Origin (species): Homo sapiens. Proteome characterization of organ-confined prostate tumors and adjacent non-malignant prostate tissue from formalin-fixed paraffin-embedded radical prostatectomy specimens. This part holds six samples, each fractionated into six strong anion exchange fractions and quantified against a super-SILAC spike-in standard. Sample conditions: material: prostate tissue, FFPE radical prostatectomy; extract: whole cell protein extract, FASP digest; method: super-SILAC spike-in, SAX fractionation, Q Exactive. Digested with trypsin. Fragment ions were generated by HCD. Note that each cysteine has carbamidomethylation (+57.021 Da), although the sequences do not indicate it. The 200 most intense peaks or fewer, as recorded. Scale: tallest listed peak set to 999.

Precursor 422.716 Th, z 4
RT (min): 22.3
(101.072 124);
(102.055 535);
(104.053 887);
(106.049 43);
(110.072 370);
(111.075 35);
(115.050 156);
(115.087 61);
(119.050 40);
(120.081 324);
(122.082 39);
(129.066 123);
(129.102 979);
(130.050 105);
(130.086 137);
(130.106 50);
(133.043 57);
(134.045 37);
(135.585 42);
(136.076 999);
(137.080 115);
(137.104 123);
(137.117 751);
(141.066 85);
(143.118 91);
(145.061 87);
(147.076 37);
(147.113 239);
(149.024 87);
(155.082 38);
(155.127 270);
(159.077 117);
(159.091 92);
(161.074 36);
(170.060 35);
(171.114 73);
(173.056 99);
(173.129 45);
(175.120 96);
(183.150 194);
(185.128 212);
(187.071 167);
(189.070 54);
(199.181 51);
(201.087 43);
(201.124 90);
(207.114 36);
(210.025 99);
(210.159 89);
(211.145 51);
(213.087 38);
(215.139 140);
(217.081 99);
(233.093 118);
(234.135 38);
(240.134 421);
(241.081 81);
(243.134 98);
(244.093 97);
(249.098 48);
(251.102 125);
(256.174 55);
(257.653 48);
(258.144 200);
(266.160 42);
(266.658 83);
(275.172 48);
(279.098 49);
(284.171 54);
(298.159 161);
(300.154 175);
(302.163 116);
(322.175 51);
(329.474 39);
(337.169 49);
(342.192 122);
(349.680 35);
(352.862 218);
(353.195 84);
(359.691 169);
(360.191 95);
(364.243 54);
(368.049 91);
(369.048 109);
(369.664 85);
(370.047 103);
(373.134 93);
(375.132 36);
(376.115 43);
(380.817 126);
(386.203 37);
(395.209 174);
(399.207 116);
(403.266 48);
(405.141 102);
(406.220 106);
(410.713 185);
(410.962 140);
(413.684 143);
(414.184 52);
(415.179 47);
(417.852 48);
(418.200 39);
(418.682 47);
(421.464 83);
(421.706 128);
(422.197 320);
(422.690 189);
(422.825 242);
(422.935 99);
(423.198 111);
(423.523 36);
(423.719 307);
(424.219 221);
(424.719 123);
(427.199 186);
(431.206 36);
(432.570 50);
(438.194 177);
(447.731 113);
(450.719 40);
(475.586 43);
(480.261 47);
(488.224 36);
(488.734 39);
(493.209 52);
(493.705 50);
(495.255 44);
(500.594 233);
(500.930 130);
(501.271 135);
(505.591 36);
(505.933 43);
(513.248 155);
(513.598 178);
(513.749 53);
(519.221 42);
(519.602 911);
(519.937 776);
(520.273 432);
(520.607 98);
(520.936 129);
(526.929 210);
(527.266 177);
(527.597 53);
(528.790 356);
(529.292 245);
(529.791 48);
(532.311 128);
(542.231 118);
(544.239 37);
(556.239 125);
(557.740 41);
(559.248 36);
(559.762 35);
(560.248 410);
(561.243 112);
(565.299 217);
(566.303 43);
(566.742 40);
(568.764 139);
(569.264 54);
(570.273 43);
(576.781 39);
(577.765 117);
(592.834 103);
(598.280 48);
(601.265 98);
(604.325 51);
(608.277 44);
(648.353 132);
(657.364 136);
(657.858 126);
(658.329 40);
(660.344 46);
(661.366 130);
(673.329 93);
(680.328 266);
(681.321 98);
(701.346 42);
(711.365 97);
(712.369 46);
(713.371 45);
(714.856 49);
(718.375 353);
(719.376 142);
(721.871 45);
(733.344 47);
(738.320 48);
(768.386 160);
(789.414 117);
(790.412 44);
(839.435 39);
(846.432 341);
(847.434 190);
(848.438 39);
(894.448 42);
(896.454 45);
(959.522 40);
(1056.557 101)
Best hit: MGGEEKPIGAGEEKQK (0.99)
Elemental formula: C70H118N20O26S; Share of listed intensity explained: 37%; Source protein: Threonine--tRNA ligase 1, cytoplasmic (TARS1, P26639); Precursor neutral mass: 1686.835 Da; Order not fixed by the main ion series: G11-E12
Fragment ions: 101.072 -> Q immonium | 102.055 -> E immonium | 104.053 -> M immonium | 129.102 -> y1-18 | 130.086 -> y1-17 | 130.106 -> y1-18 13C | 147.113 -> y1 | 161.074 -> a2 | 189.070 -> b2 | 244.093 -> int GGE | 257.653 -> y4-18^2 | 258.144 -> y2-17 | 266.658 -> y4^2 | 275.172 -> y2 | 322.175 -> y5-18^2 | 352.862 -> y10^3 | 353.195 -> y10^3 13C | 359.691 -> y6^2 | 360.191 -> y6^2 13C | 373.134 -> int GGEE | 375.132 -> b4 | 386.203 -> y7-18^2 | 395.209 -> y7^2 | 403.266 -> y3 | 480.261 -> y9^2 | 500.594 -> y14^3 | 500.930 -> y14^3 13C | 519.602 -> y15^3 | 519.937 -> y15^3 13C | 520.273 -> y15^3 13C2 | 520.607 -> y15^3 13C3 | 528.790 -> y10^2 | 529.292 -> y10^2 13C | 529.791 -> y10^2 13C2 | 532.311 -> y4 | 592.834 -> y11^2 | 648.353 -> y12-18^2 | 657.364 -> y12^2 | 701.346 -> y6-17 | 718.375 -> y6 | 719.376 -> y6 13C | 721.871 -> y13^2 | 789.414 -> y7 | 790.412 -> y7 13C | 846.432 -> y8 | 847.434 -> y8 13C | 848.438 -> y8 13C2 | 959.522 -> y9